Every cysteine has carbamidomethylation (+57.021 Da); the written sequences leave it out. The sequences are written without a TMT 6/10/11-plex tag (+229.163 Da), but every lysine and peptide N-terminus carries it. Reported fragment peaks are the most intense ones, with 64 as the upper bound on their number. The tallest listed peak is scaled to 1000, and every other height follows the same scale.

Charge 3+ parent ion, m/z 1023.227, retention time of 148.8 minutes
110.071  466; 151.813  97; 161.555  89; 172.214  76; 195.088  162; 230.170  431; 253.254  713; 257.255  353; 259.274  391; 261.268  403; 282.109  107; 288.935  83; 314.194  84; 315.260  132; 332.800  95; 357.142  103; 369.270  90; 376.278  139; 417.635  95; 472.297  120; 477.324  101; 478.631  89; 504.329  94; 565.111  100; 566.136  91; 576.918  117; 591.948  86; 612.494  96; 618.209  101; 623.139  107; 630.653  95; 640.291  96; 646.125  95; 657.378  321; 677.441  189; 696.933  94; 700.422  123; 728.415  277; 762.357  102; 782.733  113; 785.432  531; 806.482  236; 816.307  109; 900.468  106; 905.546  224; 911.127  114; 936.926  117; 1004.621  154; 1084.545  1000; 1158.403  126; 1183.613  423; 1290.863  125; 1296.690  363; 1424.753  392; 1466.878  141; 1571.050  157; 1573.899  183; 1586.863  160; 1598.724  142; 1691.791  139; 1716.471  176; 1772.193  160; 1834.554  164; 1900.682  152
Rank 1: IEGQAGPSDVIQHGMSQVVVETVTK, 99%
Molecular formula: C127[13C]8H225N33[15N]2O43S
Calculated mass: 3066.6425 Da
Cleavages seen: 14 of 24
Protein's organism: Mytilus galloprovincialis
Stretches of unproven order: I1-E2, G3-Q4, P7-D9, H13-V18, T22-V23
Annotation:
Imm-H: 110.071
internal HG: 195.088
tag ion: 230.170
a1: 315.260
internal GPSD: 357.142
y1: 376.278
b2: 472.297
y2: 477.324
b4: 657.378
y4: 677.441
a5: 700.422
b5: 728.415
b6: 785.432
y5: 806.482
y6: 905.546
y7: 1004.621
b9: 1084.545
b10: 1183.613
b11: 1296.690
b12: 1424.753

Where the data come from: The sample under study is from Mytilus galloprovincialis. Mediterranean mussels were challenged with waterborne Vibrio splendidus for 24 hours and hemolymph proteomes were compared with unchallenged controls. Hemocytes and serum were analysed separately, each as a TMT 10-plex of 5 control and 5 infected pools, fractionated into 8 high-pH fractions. Experimental condition: run type: fraction series; material: hemocytes; tmt mix: 5 control and 5 Vibrio splendidus infected pools; fraction: high pH fraction 5. Digest: trypsin. Instrument: LTQ Orbitrap Elite.